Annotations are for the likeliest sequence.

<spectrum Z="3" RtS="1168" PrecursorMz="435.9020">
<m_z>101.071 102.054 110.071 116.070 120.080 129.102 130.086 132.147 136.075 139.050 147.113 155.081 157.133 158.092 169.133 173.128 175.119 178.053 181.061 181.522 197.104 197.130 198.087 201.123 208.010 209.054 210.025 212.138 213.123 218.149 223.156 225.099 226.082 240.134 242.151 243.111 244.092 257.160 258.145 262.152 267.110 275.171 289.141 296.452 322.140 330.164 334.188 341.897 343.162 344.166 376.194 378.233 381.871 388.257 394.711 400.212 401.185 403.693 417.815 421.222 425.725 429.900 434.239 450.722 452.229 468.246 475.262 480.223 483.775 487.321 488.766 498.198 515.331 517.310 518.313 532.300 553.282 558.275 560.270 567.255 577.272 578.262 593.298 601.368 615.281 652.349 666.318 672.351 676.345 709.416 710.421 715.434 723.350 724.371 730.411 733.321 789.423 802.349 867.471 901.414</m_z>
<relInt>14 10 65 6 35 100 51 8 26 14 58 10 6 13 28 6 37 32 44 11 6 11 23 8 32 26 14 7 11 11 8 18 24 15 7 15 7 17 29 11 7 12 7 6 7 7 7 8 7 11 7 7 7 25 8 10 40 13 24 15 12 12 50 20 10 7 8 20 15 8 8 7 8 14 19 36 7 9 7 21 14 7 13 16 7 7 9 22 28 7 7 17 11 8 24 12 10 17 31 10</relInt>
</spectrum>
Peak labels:
mz,ion
101.071,a1
102.054,immonium E
110.071,immonium H
129.102,y1-H2O
130.086,y1-NH3
147.113,y1
225.099,b2-H2O
226.082,b2-NH3
243.111,b2
257.160,y2-H2O
258.145,y2-NH3
275.171,y2
334.188,int. PVH
343.162,int. ENV
344.166,b6-H2O++
388.257,y3
401.185,b7-H2O++
421.222,b4-H2O
425.725,y7-NH3++
429.900,p-H2O+++
434.239,y7++
450.722,b8-H2O++
475.262,y8-NH3++
480.223,int. VHEN
483.775,y8++
487.321,y4
532.300,y9++
558.275,b5-H2O
577.272,int. PVHEN
601.368,y5
676.345,int. PVHENV
730.411,y6
802.349,b7-NH3
867.471,y7
901.414,b8-NH3
Top hit: QNPVHENVLQK, 0.99
Elemental formula: C56H92N18O18 | Monoisotopic mass: 1304.6837 Da | From protein: Peroxygenase 5 (KIW84_061258, A0A9D5A3Y6) | Residues: 25-35 | Observed mass: 1304.684 Da | Order not shown by the fragments: Q1-N2

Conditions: Origin (species): Lathyrus oleraceus. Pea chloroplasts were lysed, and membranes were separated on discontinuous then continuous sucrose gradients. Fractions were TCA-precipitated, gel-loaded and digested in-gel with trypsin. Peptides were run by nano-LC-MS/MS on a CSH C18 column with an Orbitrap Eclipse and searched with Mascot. The sample: material: chloroplast membrane fraction; extract: sucrose gradient membrane fraction, in-gel tryptic digest. The digesting enzyme was trypsin. Data were collected on Orbitrap Eclipse.